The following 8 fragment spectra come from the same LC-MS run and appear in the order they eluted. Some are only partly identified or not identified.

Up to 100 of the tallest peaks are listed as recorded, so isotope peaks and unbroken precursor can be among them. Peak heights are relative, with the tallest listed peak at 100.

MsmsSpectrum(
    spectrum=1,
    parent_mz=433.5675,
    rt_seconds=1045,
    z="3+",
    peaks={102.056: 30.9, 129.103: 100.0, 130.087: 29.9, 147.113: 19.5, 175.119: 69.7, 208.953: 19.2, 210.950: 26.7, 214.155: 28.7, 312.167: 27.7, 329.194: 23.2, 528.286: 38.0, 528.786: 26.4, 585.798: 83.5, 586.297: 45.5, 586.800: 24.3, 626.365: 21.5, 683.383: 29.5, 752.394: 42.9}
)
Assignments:
175.119  y1
329.194  y3
683.383  y7
528.286  y10^2+
585.798  y11^2+
312.167  y3-17
102.056  imm(E)
528.786  y10^2+ 13C
586.297  y11^2+ 13C
586.800  y11^2+ 13C2
Sequence: KDSERPSGIPGR (confidence 0.90)
Calculated mass: 1297.6739 Da | Precursor neutral mass: 1297.681 Da | Specificity: one end was not made by the enzyme

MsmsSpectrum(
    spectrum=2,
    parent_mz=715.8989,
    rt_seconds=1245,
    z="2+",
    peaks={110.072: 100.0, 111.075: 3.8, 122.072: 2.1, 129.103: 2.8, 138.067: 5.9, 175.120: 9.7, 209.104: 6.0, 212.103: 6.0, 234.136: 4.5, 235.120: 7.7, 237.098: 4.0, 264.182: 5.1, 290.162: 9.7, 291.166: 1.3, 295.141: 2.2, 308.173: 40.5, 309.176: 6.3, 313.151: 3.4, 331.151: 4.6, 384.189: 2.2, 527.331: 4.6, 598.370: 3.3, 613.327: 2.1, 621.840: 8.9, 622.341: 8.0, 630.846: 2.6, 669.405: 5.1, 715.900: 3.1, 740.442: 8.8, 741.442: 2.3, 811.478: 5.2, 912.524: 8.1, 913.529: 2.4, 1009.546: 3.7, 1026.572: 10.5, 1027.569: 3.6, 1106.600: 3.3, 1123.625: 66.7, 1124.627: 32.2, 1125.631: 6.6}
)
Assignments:
175.120  y1
527.331  y5
598.370  y6
669.405  y7
740.442  y8
811.478  y9
912.524  y10
1026.572  y11
1123.625  y12
630.846  y13^2+
308.173  b3
1009.546  y11-17
1106.600  y12-17
621.840  y13-18^2+
290.162  b3-18
715.900  p^2+
209.104  int(AH)
212.103  int(PN)
235.120  int(HP)
295.141  int(PNT-18)
313.151  int(PNT)
384.189  int(PNTA)
110.072  imm(H)
111.075  imm(H) 13C
291.166  b3-18 13C
309.176  b3 13C
622.341  y13-18^2+ 13C
741.442  y8 13C
913.529  y10 13C
1027.569  y11 13C
1124.627  y12 13C
1125.631  y12 13C2
Sequence: VAHPNTAAAAGPVVR (confidence 0.99)
Calculated mass: 1429.7790 Da | Precursor neutral mass: 1429.783 Da

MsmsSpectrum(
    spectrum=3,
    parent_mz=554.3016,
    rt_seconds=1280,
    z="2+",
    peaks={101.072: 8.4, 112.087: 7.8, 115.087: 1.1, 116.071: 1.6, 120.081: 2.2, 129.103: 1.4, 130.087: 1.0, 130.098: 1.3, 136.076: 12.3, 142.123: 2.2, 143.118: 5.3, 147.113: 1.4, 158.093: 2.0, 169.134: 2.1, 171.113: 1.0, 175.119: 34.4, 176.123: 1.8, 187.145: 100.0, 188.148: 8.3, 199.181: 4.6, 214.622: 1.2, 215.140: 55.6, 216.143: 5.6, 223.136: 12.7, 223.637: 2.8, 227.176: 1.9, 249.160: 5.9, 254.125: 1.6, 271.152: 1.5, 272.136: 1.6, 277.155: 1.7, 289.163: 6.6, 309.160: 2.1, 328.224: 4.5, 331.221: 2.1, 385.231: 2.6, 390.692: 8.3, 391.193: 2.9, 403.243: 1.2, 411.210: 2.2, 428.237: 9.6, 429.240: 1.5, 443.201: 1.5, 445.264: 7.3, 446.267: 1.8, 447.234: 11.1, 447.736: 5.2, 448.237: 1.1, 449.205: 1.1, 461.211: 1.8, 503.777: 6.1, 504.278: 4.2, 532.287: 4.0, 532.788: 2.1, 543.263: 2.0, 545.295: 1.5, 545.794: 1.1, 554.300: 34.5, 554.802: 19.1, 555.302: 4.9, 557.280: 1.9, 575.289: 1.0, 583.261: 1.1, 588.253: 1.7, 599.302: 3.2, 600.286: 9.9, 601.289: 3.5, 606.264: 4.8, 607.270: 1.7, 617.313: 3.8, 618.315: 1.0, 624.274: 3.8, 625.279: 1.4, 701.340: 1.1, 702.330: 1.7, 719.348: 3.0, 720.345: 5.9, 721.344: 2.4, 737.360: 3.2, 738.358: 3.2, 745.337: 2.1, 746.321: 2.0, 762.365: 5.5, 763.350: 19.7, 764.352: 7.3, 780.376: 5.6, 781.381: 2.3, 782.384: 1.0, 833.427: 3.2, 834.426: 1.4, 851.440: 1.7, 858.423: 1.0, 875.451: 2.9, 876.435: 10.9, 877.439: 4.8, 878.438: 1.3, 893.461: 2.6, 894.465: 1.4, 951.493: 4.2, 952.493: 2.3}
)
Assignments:
175.119  y1
331.221  y2
445.264  y3
617.313  y5
309.160  y5^2+
780.376  y6
390.692  y6^2+
893.461  y7
447.234  y7^2+
503.777  y8^2+
215.140  b2
328.224  b3
158.093  y1-17
428.237  y3-17
543.263  y4-17
272.136  y4-17^2+
600.286  y5-17
763.350  y6-17
876.435  y7-17
187.145  a2
545.295  p-18^2+
554.300  p^2+
199.181  int(LI-28)
227.176  int(LI)
249.160  int(IY-28)
271.152  int(NR)
277.155  int(IY)
443.201  int(GN(+0.98)NR)
449.205  int(IYGN(+0.98))
112.087  imm(R-17)
136.076  imm(Y)
176.123  y1 13C
188.148  a2 13C
216.143  b2 13C
391.193  y6^2+ 13C
429.240  y3-17 13C
446.267  y3 13C
447.736  y7^2+ 13C
448.237  y7^2+ 13C2
504.278  y8^2+ 13C
545.794  p-18^2+ 13C
554.802  p^2+ 13C
555.302  p^2+ 13C2
601.289  y5-17 13C
618.315  y5 13C
764.352  y6-17 13C
781.381  y6 13C
782.384  y6 13C2
877.439  y7-17 13C
878.438  y7-17 13C2
894.465  y7 13C
Sequence: TLIYGN(+0.98)NRR (confidence 0.99)
Calculated mass: 1106.5833 Da | Precursor neutral mass: 1106.589 Da

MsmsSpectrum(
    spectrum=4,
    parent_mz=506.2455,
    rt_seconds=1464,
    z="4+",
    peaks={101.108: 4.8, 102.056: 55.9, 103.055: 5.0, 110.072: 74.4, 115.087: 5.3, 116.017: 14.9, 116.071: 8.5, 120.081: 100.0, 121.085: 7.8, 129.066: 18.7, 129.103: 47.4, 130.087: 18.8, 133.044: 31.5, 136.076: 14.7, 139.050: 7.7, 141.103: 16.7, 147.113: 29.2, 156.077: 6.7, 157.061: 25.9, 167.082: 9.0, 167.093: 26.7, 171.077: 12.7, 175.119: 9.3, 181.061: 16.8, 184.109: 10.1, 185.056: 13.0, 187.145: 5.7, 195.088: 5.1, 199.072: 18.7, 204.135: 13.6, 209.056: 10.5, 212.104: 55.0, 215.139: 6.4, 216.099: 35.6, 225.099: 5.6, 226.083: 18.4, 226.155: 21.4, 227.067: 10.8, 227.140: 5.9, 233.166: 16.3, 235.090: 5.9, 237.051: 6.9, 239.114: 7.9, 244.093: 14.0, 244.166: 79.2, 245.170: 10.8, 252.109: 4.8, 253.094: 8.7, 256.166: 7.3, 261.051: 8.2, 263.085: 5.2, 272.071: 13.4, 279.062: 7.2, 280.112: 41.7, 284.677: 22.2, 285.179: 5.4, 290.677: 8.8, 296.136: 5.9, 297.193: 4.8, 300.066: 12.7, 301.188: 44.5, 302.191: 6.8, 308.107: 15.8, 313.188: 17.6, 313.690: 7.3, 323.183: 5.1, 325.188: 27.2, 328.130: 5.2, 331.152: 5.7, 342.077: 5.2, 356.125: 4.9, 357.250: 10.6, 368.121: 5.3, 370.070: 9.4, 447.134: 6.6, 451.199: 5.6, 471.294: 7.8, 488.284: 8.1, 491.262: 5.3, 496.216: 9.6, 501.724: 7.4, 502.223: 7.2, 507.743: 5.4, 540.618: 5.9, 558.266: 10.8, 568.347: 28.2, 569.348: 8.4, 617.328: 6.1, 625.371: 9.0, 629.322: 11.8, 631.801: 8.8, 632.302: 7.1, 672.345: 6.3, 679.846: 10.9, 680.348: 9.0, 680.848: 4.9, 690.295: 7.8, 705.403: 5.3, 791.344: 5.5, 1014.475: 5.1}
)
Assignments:
147.113  y1
244.166  y2
357.250  y3
471.294  y4
568.347  y5
284.677  y5^2+
705.403  y6
629.322  y10^2+
679.846  y11^2+
491.262  y12^3+
244.093  b2
129.103  y1-18
130.087  y1-17
226.155  y2-18
227.140  y2-17
226.083  b2-18
227.067  b2-17
216.099  a2
325.188  int(PNL)
368.121  int(DDH)
496.216  int(KDDH)
101.108  imm(K)
102.056  imm(E)
110.072  imm(H)
120.081  imm(F)
133.044  imm(C(cam))
121.085  imm(F) 13C
245.170  y2 13C
285.179  y5^2+ 13C
569.348  y5 13C
680.348  y11^2+ 13C
680.848  y11^2+ 13C2
Sequence: NEC(+57.02)FLTH(+57.02)KDDHPNLPK (confidence 0.40); alternatively NEC(+57.02)FLTHK(+57.02)DDHPNLPK (confidence 0.15); alternatively NEC(+57.02)FLTHKDDH(+57.02)PNLPK (confidence 0.10); alternatively NEC(+57.02)FLTHKDD(+57.02)HPNLPK (confidence 0.05); alternatively other (confidence 0.30)
Precursor neutral mass: 2020.953 Da

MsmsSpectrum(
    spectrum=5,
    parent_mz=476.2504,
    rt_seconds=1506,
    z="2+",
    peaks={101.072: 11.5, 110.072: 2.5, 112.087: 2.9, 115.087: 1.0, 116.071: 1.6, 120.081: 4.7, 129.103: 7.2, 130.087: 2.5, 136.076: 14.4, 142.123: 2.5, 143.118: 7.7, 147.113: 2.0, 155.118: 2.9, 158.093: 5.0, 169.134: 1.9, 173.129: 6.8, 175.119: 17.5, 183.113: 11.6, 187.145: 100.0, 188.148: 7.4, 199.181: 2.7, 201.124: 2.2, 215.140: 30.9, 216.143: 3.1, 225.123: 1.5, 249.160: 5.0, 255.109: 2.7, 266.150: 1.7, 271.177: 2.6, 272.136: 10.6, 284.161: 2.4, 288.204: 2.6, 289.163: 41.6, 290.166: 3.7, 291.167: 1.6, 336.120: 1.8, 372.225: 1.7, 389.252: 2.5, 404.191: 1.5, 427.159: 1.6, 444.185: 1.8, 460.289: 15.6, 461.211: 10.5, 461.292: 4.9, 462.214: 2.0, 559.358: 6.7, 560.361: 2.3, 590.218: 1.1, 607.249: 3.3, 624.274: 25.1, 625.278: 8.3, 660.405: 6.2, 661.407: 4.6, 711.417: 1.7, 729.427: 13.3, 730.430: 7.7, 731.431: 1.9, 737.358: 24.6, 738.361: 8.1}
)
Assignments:
175.119  y1
289.163  y2
404.191  y3
461.211  y4
624.274  y5
737.358  y6
215.140  b2
158.093  y1-17
272.136  y2-17
444.185  y4-17
607.249  y5-17
187.145  a2
336.120  int(YGN(+0.98))
112.087  imm(R-17)
136.076  imm(Y)
188.148  a2 13C
216.143  b2 13C
290.166  y2 13C
291.167  y2 13C2
462.214  y4 13C
625.278  y5 13C
738.361  y6 13C
Sequence: TLIYGN(+0.98)NR (confidence 0.98)
Calculated mass: 950.4821 Da | Precursor neutral mass: 950.486 Da

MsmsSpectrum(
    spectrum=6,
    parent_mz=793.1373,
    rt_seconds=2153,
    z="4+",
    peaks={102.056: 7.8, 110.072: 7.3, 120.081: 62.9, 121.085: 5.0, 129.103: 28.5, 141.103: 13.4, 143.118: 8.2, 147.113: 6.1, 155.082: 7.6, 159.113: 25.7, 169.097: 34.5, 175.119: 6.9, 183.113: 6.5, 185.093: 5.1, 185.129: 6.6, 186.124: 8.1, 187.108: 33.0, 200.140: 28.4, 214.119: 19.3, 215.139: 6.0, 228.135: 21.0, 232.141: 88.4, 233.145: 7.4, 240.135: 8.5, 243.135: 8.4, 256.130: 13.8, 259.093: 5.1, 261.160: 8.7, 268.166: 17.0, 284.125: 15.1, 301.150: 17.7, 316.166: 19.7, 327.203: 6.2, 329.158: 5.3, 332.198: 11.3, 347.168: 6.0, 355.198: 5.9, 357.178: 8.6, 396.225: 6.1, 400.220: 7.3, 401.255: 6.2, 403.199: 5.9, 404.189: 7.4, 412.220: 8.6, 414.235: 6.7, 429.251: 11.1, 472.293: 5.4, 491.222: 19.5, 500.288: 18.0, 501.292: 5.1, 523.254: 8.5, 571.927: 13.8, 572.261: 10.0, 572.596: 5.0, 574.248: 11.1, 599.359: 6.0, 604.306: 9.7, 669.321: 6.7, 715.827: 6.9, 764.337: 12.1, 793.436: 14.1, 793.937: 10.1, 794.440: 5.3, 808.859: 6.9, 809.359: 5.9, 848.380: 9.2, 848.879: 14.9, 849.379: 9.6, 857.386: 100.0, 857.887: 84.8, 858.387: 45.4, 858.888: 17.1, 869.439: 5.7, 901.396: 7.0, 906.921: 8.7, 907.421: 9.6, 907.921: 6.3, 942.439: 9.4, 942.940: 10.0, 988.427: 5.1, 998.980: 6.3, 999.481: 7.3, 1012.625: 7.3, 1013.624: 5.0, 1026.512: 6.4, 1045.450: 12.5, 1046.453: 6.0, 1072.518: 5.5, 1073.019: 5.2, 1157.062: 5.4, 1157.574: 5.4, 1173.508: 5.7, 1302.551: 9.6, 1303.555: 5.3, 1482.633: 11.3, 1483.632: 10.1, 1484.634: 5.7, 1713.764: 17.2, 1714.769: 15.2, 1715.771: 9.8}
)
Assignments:
175.119  y1
232.141  y2
347.168  y3
404.189  y4
491.222  y5
604.306  y6
764.337  y7
901.396  y8
988.427  y9
1045.450  y10
1173.508  y11
1302.551  y12
715.827  y13^2+
808.859  y15^2+
1713.764  y16
857.386  y16^2+
571.927  y16^3+
906.921  y17^2+
942.439  y18^2+
998.980  y19^2+
1072.518  y20^2+
187.108  b2
400.220  b4
1026.512  b10
329.158  y3-18
848.380  y16-18^2+
848.879  y16-17^2+
169.097  b2-18
268.166  b3-18
159.113  a2
155.082  int(PG)
185.093  int(SP)
185.129  int(LA)
186.124  int(VN-28)
200.140  int(NL-28)
214.119  int(VN)
215.139  int(LE-28)
228.135  int(NL)
243.135  int(LE)
256.130  int(SPA)
259.093  int(EE)
261.160  int(FL)
284.125  int(PGE)
301.150  int(SVN)
316.166  int(PAF)
327.203  int(VNL)
332.198  int(AFL)
357.178  int(NLE)
403.199  int(SPAF)
412.220  int(PGEK)
414.235  int(SVNL)
429.251  int(PAFL)
500.288  int(PAFLA)
599.359  int(PAFLAV)
669.321  int(PGEKEQ)
102.056  imm(E)
110.072  imm(H)
120.081  imm(F)
121.085  imm(F) 13C
233.145  y2 13C
501.292  int(PAFLA) 13C
572.261  y16^3+ 13C
572.596  y16^3+ 13C2
809.359  y15^2+ 13C
849.379  y16-17^2+ 13C
857.887  y16^2+ 13C
858.387  y16^2+ 13C2
858.888  y16^2+ 13C3
907.421  y17^2+ 13C
907.921  y17^2+ 13C2
942.940  y18^2+ 13C
999.481  y19^2+ 13C
1046.453  y10 13C
1073.019  y20^2+ 13C
1303.555  y12 13C
1714.769  y16 13C
1715.771  y16 13C2
Sequence: VSVNLEESPAFLAVPGEKEQGSHC(+57.02)ISGN(+0.98)GR (confidence 0.98)
Calculated mass: 3168.5146 Da | Precursor neutral mass: 3168.520 Da

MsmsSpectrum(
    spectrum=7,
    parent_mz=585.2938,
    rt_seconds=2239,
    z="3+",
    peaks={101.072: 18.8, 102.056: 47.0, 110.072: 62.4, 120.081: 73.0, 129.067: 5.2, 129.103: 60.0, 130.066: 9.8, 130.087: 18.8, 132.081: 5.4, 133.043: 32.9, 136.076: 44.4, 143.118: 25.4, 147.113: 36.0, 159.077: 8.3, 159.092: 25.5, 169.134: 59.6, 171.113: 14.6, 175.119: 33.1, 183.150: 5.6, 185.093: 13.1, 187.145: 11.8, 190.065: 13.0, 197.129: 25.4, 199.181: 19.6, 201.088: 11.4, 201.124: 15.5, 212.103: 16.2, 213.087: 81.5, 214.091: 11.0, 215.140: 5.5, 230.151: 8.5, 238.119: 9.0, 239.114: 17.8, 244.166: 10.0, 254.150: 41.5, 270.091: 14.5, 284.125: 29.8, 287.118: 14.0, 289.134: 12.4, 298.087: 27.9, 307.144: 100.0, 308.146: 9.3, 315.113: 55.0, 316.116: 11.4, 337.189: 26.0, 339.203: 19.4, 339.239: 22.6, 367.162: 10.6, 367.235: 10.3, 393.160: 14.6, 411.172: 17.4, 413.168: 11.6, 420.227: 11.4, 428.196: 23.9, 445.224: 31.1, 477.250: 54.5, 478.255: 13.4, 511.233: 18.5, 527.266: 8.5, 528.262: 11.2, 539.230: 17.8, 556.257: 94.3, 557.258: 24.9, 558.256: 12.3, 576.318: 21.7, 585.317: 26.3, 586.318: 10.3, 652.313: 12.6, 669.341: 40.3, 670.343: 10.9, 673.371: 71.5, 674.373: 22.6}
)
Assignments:
147.113  y1
307.144  y2
420.227  y3
477.250  y4
576.318  y5
673.371  y6
337.189  y6^2+
315.113  b2
428.196  b3
556.257  b4
669.341  b5
129.103  y1-18
130.087  y1-17
289.134  y2-18
539.230  b4-17
652.313  b5-17
190.065  a1
287.118  a2
528.262  a4
254.150  int(PVG)
284.125  int(PDA)
316.116  int(DAE)
339.203  int(PLQ)
367.235  int(PVGI)
413.168  int(PDAE)
527.266  int(PVGIC(+57.02))
101.072  imm(Q)
102.056  imm(E)
133.043  imm(C(cam))
308.146  y2 13C
478.255  y4 13C
557.258  b4 13C
670.343  b5 13C
674.373  y6 13C
Sequence: (+57.02)-C(+57.02)PLQLPDAEPVGIC(+57.02)K (confidence 0.60); alternatively other (confidence 0.40)
Precursor neutral mass: 1752.860 Da

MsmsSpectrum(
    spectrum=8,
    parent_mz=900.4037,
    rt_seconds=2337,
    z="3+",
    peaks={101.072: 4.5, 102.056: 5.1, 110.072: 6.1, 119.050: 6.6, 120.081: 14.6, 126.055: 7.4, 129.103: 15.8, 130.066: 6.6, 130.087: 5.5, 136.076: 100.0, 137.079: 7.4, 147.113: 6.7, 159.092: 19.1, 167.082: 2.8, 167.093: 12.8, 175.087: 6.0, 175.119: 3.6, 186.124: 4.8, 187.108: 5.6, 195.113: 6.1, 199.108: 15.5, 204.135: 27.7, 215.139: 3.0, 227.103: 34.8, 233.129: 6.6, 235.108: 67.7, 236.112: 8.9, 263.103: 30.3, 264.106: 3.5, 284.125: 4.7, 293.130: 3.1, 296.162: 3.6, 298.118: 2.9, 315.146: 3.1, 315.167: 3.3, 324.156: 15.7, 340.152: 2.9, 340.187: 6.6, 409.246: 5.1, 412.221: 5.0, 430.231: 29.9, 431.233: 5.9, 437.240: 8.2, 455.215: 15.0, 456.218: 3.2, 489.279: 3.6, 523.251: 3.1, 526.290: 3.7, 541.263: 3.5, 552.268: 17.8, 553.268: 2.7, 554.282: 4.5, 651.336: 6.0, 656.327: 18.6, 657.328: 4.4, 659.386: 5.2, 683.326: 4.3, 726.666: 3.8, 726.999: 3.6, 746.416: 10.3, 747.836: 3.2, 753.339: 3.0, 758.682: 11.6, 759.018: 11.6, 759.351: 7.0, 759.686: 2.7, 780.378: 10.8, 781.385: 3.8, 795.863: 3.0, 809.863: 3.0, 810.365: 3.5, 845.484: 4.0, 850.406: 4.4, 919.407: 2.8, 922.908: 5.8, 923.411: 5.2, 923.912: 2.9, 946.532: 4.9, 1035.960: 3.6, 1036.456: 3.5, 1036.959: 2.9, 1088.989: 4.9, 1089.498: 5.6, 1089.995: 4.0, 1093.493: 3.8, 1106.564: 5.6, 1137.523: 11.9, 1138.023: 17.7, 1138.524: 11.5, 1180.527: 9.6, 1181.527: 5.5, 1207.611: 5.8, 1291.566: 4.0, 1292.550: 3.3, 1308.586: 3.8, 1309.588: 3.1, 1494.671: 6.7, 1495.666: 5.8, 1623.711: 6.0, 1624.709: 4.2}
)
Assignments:
147.113  y1
204.135  y2
167.093  y3^2+
430.231  y4
656.327  y6
850.406  y7
1093.493  y9
1180.527  y10
1308.586  y11
1494.671  y12
747.836  y12^2+
1623.711  y13
919.407  y15^2+
1088.989  y18^2+
1137.523  y19^2+
758.682  y19^3+
263.103  b2
129.103  y1-18
130.087  y1-17
186.124  y2-18
187.108  y2-17
315.167  y3-18
412.221  y4-18
541.263  y5-18
1291.566  y11-17
235.108  a2
195.113  int(PP)
199.108  int(PE-28)
227.103  int(PE)
284.125  int(PEG)
315.146  int(WQ)
324.156  int(PPE)
340.187  int(PEI)
437.240  int(PPEI)
455.215  int(PEID)
552.268  int(PPEID)
554.282  int(PEIDV)
651.336  int(PPEIDV)
683.326  int(PEIDVE)
101.072  imm(Q)
102.056  imm(E)
110.072  imm(H)
120.081  imm(F)
136.076  imm(Y)
159.092  imm(W)
137.079  imm(Y) 13C
236.112  a2 13C
264.106  b2 13C
431.233  y4 13C
456.218  int(PEID) 13C
553.268  int(PPEID) 13C
657.328  y6 13C
759.018  y19^3+ 13C
759.351  y19^3+ 13C2
759.686  y19^3+ 13C3
1089.498  y18^2+ 13C
1089.995  y18^2+ 13C2
1138.023  y19^2+ 13C
1138.524  y19^2+ 13C2
1181.527  y10 13C
1309.588  y11 13C
1495.666  y12 13C
1624.709  y13 13C
Sequence: DFYPPEIDVEWQSNEH(+57.02)PEPEGK (confidence 0.75); alternatively other (confidence 0.25)
Precursor neutral mass: 2698.189 Da

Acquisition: Sampled organism(s): Equus caballus. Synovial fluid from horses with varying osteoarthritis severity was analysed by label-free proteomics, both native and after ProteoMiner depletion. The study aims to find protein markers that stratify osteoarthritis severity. Recorded for this sample: material: synovial fluid; extract: native (no depletion). The digesting enzyme was trypsin. The mass spectrometer used for acquisition was Q Exactive.